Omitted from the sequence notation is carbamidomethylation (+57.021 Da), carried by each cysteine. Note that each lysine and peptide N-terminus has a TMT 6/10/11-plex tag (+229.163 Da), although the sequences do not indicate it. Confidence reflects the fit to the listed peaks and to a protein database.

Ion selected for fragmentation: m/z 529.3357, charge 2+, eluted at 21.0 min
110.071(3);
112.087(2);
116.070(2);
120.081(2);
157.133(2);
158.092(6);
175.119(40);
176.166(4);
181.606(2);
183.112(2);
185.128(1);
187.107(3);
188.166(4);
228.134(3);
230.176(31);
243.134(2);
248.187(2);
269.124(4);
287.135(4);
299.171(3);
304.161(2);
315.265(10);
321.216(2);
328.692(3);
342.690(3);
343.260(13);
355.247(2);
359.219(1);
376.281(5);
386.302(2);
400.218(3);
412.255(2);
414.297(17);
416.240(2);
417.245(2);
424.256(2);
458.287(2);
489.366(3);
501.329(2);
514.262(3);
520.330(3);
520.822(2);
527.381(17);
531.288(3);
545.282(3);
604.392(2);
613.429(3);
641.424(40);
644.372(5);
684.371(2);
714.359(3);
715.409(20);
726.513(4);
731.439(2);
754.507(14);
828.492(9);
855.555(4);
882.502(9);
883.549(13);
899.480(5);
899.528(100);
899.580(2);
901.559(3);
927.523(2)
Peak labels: 112.09: R-NH3 immonium | 157.13: internal AL-CO | 158.09: y1-NH3 | 175.12: y1 | 185.13: internal AL | 228.13: internal LN | 243.13: internal LE | 287.14: y2-NH3 | 299.17: internal ALN | 304.16: y2 | 315.27: a1 | 343.26: b1 | 386.30: a2 | 400.22: y3-NH3 | 412.26: internal ALNL | 414.30: b2 | 417.25: y3 | 514.26: y4-NH3 | 520.33: p-H2O^2+ | 520.82: p-NH3^2+ | 527.38: b3 | 531.29: y4 | 613.43: a4 | 641.42: b4 | 644.37: y5 | 715.41: y6 | 726.51: a5 | 754.51: b5 | 855.56: a6 | 883.55: b6
Potential peptides:
- IALNLER: 0.99
Modifications: only the fixed ones
Calculated monoisotopic mass: 1056.6494 Da
Mass error: +7.0 ppm
Explained intensity: 52%
Bonds covered: 6 of 6
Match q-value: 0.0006
Organism: Escherichia coli
Observed mass: 1056.657 Da
Termini: one end was not made by the enzyme
Stretches of unproven order: none

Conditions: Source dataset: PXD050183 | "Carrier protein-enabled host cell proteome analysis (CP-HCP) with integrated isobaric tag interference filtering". In terms of species, the sample is from Escherichia coli. Recorded for this sample: strain: DH5-alpha; material: cell lysate digest; medium: LB broth. Digestion was done with trypsin. Instrument used: Orbitrap Fusion. Fragmentation used: HCD.